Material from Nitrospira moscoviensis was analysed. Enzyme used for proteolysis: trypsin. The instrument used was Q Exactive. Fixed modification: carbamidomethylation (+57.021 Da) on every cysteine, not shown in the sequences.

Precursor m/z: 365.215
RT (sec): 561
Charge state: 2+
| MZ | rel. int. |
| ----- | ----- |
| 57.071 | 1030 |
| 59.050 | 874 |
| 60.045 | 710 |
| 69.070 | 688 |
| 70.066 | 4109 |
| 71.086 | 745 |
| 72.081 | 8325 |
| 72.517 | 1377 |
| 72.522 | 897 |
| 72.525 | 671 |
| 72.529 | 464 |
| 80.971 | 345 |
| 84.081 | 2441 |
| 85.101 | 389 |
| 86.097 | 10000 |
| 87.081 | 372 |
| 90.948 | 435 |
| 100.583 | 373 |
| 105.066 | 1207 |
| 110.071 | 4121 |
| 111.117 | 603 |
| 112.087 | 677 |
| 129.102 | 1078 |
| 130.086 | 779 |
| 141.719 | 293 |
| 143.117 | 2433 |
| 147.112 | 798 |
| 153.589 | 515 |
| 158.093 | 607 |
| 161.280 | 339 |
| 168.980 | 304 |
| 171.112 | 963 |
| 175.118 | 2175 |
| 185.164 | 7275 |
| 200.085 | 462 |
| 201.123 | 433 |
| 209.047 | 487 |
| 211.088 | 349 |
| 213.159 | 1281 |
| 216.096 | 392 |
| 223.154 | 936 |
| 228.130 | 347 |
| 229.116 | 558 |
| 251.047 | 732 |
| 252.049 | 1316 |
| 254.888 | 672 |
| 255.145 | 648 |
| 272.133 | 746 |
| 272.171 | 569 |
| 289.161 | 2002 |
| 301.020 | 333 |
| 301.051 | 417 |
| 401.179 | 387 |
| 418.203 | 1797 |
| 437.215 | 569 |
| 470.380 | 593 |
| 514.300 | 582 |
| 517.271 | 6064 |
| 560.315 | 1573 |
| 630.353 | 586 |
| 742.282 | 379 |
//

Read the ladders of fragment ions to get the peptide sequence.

The neutral mass calculated from the precursor m/z 365.215 and charge 2+ is 728.415 Da.

Reading the y ions from the C-terminus, with water plus a proton (19.018) as the start:
y1 175.118: +156.100 = R
y 289.161: +114.043 = maybe N, or G + G
y 418.203: +129.042 = E
y 517.271: +99.068 = V
y 630.353: +113.082 = L/I
Spacing between the final y ion and MH+: 99.07 = V

The steps fix VLVE(114.043 Da)R, where a mass stands for residues that they leave open. Read L as L or I.

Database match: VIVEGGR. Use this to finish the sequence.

114.043 = GG (calculated 114.043)
The whole peptide comes to 728.418 Da, against 728.415 measured.

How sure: 99%
Peak identities:
m/z 72.081: immonium V
m/z 86.097: immonium L/I
m/z 112.087: immonium R-NH3
m/z 158.093: y1-NH3
m/z 175.118: y1
m/z 185.164: a2
m/z 201.123: internal VE-CO
m/z 213.159: b2
m/z 229.116: internal VE
m/z 272.133: y3-NH3
m/z 289.161: y3
m/z 401.179: y4-NH3
m/z 418.203: y4
m/z 517.271: y5
m/z 630.353: y6